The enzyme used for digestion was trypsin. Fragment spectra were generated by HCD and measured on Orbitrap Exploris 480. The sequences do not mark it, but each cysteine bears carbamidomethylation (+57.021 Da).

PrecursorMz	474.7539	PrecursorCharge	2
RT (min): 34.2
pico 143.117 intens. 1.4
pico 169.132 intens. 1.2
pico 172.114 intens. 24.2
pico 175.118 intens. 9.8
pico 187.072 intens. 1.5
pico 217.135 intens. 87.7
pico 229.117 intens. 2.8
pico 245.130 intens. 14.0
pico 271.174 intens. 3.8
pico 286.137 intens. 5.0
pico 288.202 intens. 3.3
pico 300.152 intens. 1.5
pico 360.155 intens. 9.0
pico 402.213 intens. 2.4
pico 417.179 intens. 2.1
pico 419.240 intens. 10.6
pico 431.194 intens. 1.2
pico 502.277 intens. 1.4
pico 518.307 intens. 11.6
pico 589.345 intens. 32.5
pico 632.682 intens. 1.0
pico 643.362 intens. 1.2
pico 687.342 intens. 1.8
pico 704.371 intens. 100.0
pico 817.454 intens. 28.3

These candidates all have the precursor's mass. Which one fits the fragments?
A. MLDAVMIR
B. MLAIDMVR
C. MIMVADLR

Answer: A (MLDAVMIR). Matched b and y ions by option: 10 for A, 4 for B and 5 for C.

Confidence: 99%
Assignments:
y1	175.118
internal DA	187.072
a2	217.135
internal LD	229.117
b2	245.130
y2-17	271.174
internal DAV	286.137
y2	288.202
internal LDA	300.152
b3	360.155
y3-17	402.213
internal DAVM	417.179
y3	419.240
b4	431.194
y4	518.307
y5	589.345
y6-17	687.342
y6	704.371
y7	817.454